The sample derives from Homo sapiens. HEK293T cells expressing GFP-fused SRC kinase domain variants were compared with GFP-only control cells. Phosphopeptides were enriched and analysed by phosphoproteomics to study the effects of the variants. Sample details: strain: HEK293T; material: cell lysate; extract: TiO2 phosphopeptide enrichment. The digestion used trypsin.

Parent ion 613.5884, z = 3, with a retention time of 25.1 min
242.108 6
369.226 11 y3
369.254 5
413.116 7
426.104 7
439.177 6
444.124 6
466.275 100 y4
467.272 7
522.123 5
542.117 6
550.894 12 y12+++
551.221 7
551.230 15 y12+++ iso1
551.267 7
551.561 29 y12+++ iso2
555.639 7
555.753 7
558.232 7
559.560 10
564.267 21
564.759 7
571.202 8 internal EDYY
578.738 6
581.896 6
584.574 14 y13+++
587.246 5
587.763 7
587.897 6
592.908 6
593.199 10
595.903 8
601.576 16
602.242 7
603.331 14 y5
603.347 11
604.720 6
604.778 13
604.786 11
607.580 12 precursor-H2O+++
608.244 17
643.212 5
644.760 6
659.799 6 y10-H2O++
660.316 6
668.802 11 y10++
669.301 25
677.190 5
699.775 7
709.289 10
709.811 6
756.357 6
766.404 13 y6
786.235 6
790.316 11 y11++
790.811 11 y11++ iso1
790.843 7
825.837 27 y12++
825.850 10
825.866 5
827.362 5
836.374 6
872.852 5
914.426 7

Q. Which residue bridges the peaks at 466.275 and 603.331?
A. Gap of 137.056 observed, consistent with residue mass 137.059 for histidine (H).

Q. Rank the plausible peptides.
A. STAY[Phospho]EDYYYHPPPR 85% or STAYEDY[Phospho]YYHPPPR 10% or STAYEDYY[Phospho]YHPPPR 5%
Localization is not certain.